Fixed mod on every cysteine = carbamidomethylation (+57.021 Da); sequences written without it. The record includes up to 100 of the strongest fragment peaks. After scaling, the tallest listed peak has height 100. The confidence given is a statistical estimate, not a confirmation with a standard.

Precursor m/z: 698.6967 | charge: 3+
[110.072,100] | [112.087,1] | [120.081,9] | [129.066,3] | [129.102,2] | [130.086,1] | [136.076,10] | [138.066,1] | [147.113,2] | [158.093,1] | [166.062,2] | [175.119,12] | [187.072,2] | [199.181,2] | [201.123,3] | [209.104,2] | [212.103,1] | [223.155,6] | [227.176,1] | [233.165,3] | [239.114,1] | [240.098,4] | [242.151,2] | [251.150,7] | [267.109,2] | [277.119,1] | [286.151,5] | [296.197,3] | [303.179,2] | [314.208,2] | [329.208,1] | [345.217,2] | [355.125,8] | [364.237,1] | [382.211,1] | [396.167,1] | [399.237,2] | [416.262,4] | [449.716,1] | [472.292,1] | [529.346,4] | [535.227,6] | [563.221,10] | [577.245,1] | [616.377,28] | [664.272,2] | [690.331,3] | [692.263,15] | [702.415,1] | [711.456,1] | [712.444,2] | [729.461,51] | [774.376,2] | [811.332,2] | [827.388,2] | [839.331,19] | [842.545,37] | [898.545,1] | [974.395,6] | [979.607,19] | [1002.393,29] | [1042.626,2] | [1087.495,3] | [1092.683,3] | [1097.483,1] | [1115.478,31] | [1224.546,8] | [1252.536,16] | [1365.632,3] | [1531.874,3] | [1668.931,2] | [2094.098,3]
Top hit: [Gln->pyro-Glu]-QQDAHEFYLHLLSLLQR
Conf.: 99%
Modifications: cyclisation to pyroglutamate on the N-terminus; Precursor error: -0.6 ppm; Intensity explained: 92%; Observed mass: 2093.068 Da
Identified fragments: 175.12 (y1) | 303.18 (y2) | 416.26 (y3) | 529.35 (y4) | 616.38 (y5) | 729.46 (y6) | 842.55 (y7) | 979.61 (y8) | 1092.68 (y9) | 1531.87 (y12) | 1668.93 (y13) | 240.10 (b2) | 355.13 (b3) | 563.22 (b5) | 692.26 (b6) | 839.33 (b7) | 1002.39 (b8) | 1115.48 (b9) | 1252.54 (b10) | 1365.63 (b11) | 158.09 (y1-NH3) | 286.15 (y2-NH3) | 399.24 (y3-NH3) | 711.46 (y6-H2O) | 212.10 (a2) | 535.23 (a5) | 664.27 (a6) | 811.33 (a7) | 974.40 (a8) | 1224.55 (a10) | 187.07 (int. DA) | 199.18 (int. LL-CO) | 201.12 (int. LS) | 209.10 (int. AH) | 223.16 (int. LH-CO) | 227.18 (int. LL) | 239.11 (int. HE-CO) | 242.15 (int. LQ) | 251.15 (int. LH) | 267.11 (int. HE) | 277.12 (int. EF) | 296.20 (int. LLS-H2O) | 314.21 (int. LLS) | 364.24 (int. LHL) | 110.07 (immonium H) | 112.09 (immonium R-NH3) | 120.08 (immonium F) | 136.08 (immonium Y)

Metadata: Species in the dataset: Spodoptera frugiperda and Trichoplusia ni. Sample details: strain: Sf21; material: cells; extract: tryptic peptides, high pH reversed-phase prefractionated; method: MaxQuant Andromeda peak list, HCD FTMS. For digestion, trypsin was used. The peak lists were processed by MaxQuant, which moves fragments of known charge to their 1+ m/z.